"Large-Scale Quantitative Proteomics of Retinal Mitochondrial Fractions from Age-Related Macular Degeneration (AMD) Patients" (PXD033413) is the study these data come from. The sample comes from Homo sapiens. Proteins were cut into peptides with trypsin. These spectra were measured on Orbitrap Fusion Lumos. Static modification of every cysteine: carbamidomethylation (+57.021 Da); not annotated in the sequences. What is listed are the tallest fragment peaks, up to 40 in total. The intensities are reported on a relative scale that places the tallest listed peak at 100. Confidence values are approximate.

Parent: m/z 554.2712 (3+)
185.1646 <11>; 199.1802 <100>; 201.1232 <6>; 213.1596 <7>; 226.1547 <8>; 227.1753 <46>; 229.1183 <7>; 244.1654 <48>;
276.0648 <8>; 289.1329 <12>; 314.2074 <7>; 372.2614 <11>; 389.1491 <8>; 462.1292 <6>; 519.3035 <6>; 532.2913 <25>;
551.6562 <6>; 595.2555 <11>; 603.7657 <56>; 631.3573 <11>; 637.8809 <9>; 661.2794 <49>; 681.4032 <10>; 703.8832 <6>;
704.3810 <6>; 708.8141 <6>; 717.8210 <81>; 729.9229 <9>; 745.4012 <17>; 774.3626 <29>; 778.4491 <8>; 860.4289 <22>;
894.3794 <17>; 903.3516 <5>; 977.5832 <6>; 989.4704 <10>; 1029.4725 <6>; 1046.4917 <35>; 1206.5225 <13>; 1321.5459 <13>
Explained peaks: 199.18 is a2 | 201.12 is int. LD-CO | 226.15 is y2-H2O | 227.18 is b2 | 229.12 is int. LD | 244.17 is y2 | 276.06 is int. DC | 289.13 is int. CK | 372.26 is y3 | 389.15 is int. LDC | 462.13 is int. DCGE | 532.29 is y4 | 595.26 is y10-NH3++ | 603.77 is y10++ | 631.36 is y5 | 661.28 is y11++ | 708.81 is y12-H2O++ | 717.82 is y12++ | 745.40 is y6 | 774.36 is y13++ | 860.43 is y7 | 989.47 is y8 | 1029.47 is y9-NH3 | 1046.49 is y9 | 1206.52 is y10 | 1321.55 is y11
Hits:
- ILLDCGEDNVCKPK 99%
Chemical formula: C69H117N19O24S2
Mass error: -2.6 ppm
Backbone bonds with an ion: 12 of 13
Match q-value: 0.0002
From protein: Integrin alpha-V (ITGAV, P06756)
Residues: 622-635
Precursor neutral mass: 1659.792 Da
Cleavage: one end was not made by the enzyme